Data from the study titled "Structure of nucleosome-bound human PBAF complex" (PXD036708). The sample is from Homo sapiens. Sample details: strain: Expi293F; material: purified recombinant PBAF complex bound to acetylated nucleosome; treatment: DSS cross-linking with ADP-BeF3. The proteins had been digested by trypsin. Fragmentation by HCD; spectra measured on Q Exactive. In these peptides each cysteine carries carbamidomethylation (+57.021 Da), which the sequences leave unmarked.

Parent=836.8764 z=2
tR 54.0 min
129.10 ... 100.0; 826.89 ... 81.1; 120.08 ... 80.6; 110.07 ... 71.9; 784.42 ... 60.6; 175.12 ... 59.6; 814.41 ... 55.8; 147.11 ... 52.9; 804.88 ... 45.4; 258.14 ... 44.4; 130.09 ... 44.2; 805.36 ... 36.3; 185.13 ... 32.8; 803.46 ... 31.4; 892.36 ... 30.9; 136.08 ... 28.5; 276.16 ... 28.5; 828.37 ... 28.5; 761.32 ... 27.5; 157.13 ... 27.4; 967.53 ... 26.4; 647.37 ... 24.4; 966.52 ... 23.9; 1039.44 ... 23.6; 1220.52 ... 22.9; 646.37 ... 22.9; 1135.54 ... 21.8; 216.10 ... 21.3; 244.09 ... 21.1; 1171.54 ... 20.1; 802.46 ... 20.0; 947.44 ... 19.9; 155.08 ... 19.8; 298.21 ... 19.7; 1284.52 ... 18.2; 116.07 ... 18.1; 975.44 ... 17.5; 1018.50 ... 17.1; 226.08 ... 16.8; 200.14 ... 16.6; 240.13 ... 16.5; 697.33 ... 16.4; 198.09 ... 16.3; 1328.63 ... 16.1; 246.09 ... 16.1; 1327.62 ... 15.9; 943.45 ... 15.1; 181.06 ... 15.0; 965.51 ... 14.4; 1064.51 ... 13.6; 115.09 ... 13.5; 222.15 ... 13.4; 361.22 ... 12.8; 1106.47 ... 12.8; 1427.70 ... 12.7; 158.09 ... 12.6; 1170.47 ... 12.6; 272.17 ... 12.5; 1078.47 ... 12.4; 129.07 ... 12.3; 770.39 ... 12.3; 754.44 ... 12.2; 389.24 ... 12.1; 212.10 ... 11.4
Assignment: M[Oxidation]DRNVEMFMNIEK, probability 0.95
Modifications: oxidation on M1; Molecular formula: C69H113N19O23S3; Intensity explained: 33%; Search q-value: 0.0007; Protein match: SWI/SNF complex subunit SMARCC1 (SMARCC1, Q92922); Position in protein: 145-157; Observed mass: 1671.738 Da
Fragment annotation: 120.08 (Imm-F); 129.10 (y1-H2O); 130.09 (y1-NH3); 147.11 (y1); 258.14 (y2-H2O); 276.16 (y2); 389.24 (y3); 697.33 (b6-CH4SO); 761.32 (b6); 804.88 (precursor-CH4SO²⁺); 892.36 (b7); 1039.44 (b8); 1106.47 (b9-CH4SO); 1170.47 (b9); 1220.52 (b10-CH4SO); 1284.52 (b10)